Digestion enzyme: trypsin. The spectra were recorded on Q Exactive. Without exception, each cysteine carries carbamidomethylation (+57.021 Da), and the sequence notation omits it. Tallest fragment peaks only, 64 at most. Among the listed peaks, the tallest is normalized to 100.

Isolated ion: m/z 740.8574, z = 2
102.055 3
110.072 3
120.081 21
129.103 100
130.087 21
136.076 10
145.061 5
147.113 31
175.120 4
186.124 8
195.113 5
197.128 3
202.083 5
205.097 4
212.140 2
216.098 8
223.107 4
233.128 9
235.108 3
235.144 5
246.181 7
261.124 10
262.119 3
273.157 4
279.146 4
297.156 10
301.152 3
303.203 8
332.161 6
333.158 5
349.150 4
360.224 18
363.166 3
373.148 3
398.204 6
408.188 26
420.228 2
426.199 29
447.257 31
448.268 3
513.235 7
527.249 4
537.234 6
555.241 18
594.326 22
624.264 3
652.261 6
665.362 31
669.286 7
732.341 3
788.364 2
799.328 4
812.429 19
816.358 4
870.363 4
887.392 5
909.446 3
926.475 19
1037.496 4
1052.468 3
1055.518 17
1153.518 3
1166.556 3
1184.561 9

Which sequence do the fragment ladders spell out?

Precursor: m/z 740.8574; charge: 2+; neutral mass: 1479.700 Da.

y series, read from the C-terminus, starting from water plus a proton (19.018):
y1 147.113: +128.095 = K
y2 246.181: +99.068 = V
y3 303.203: +57.022 = G
y4 360.224: +57.021 = G
y5 447.257: +87.033 = S
y6 594.326: +147.069 = F
y7 665.362: +71.036 = A
y8 812.429: +147.067 = F
y9 926.475: +114.046 = N
y10 1055.518: +129.043 = E
y11 1184.561: +129.043 = E
Delta mass, final y ion to intact peptide (MH+): 296.15 = an unread stretch

Series: b; read from: N-terminus; start: a proton (1.007):
b(n) 297.156: +296.149 = an unread stretch
b(n) 426.199: +129.043 = E
b(n) 555.241: +129.042 = E
b(n) 669.286: +114.045 = N
b(n) 816.358: +147.072 = F
b(n) 887.392: +71.034 = A

Putting the steps together: [296.149 Da]EENFAFSGGVK. This is not a full sequence.

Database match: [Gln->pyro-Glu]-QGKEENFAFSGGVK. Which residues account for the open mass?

296.149 = [Gln->pyro-Glu]-QGK (calculated 296.148)
The whole peptide comes to 1479.699 Da, against 1479.700 measured.

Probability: 99%
Matched peaks:
Imm-E	102.055
Imm-F	120.081
y1-H2O	129.103
y1-NH3	130.087
int(SG)	145.061
y1	147.113
int(GK)	186.124
int(SGG)	202.083
int(FS)	235.108
y2	246.181
int(NF)	262.119
b3-H2O	279.146
b3	297.156
int(SGGV)	301.152
y3	303.203
int(NFA)	333.158
int(FSGG)	349.150
y4	360.224
int(AFSG)	363.166
y8-NH3++	398.204
b4-H2O	408.188
b4	426.199
y5	447.257
a5	527.249
b5-H2O	537.234
b5	555.241
y6	594.326
b6-NH3	652.261
y7	665.362
b6	669.286
prec-NH3++	732.341
a7	788.364
b7-NH3	799.328
y8	812.429
b7	816.358
b8-NH3	870.363
b8	887.392
y9-NH3	909.446
y9	926.475
y10	1055.518
y11-H2O	1166.556
y11	1184.561